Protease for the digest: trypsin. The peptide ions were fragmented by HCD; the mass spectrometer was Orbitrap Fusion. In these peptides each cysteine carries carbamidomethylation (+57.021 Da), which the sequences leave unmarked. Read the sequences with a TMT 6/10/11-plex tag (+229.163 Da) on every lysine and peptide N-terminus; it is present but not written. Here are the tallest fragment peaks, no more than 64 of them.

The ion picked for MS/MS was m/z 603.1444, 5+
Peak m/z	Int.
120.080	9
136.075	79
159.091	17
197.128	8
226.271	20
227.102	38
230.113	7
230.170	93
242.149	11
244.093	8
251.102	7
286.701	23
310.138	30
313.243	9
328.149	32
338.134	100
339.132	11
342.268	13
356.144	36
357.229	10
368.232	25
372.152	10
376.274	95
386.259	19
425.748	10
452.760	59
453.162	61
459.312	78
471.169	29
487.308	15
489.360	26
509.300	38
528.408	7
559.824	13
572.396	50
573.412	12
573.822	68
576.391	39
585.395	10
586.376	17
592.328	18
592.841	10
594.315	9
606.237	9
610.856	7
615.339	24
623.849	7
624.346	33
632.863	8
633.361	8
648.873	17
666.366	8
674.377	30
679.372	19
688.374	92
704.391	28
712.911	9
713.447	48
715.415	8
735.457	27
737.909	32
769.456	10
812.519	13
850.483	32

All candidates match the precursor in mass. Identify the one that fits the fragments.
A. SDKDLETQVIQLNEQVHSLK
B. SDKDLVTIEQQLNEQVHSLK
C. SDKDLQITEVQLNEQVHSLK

Choice A (SDKDLETQVIQLNEQVHSLK). Matched b and y fragment ions: 15 for A, 11 for B and 11 for C.

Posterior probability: 0.99
Assignments:
- 230.17: cleaved tag
- 357.23: y4 2+
- 372.15: internal NEQ
- 376.27: y1
- 452.76: b4 2+
- 489.36: y2
- 509.30: b5 2+
- 573.82: b6 2+
- 576.39: y3
- 586.38: internal KDL
- 592.33: y8 2+
- 615.34: b7-H2O 2+
- 624.35: b7 2+
- 648.87: y9 2+
- 679.37: b8-H2O 2+
- 688.37: b8 2+
- 704.39: y10-NH3 2+
- 712.91: y10 2+
- 713.45: y4
- 715.42: internal KDLE
- 737.91: b9 2+
- 812.52: y5